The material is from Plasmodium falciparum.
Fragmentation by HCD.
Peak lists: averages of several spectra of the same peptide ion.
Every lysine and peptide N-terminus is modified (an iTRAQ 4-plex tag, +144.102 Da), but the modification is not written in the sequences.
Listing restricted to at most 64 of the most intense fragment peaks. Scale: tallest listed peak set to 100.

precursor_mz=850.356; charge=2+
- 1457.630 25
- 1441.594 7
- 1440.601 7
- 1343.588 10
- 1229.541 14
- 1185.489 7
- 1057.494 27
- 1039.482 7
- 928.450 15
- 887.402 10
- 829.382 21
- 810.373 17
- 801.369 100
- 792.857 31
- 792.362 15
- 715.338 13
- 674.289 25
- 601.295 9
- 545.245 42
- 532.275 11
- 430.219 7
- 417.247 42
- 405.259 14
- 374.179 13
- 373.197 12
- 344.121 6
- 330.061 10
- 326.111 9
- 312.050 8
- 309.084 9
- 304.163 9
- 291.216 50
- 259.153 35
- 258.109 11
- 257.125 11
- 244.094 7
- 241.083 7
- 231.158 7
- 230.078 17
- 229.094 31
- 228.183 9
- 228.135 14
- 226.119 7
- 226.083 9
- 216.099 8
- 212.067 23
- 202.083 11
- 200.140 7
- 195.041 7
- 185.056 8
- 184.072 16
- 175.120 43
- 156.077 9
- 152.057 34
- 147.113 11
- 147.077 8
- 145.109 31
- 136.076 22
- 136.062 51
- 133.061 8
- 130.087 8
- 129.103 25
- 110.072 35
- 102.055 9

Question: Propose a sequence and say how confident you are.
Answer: NNGDEVNNS(ph)DIER
Confidence: 99%

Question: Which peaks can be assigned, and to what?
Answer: 175.12 is y1 +R | 304.16 is y2 +E | 417.25 is y3 +I | 532.28 is y4 +D | 259.15 is b1 +N | 373.20 is b2 +N | 430.22 is b3 +G | 545.25 is b4 +D | 674.29 is b5 +E | 887.40 is b7 +VN | 601.30 is y5-98 | 715.34 is y6-98 | 829.38 is y7-98 | 928.45 is y8-98 | 1057.49 is y9-98 | 1229.54 is y11-98 | 1343.59 is y12-98 | 1185.49 is b10-98 | 231.16 is a1 | 801.37 is prec-98^2+ | 229.09 is NN internal | 102.06 is immonium E | 145.11 is intact tag

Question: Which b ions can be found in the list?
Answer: b1, b2, b3, b4, b5 and b7.

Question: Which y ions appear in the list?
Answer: y1, y2, y3 and y4.

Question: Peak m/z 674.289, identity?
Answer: The peak at m/z 674.289 is assigned to b5, which represents the first 5 residues (NNGDE), charge 1+.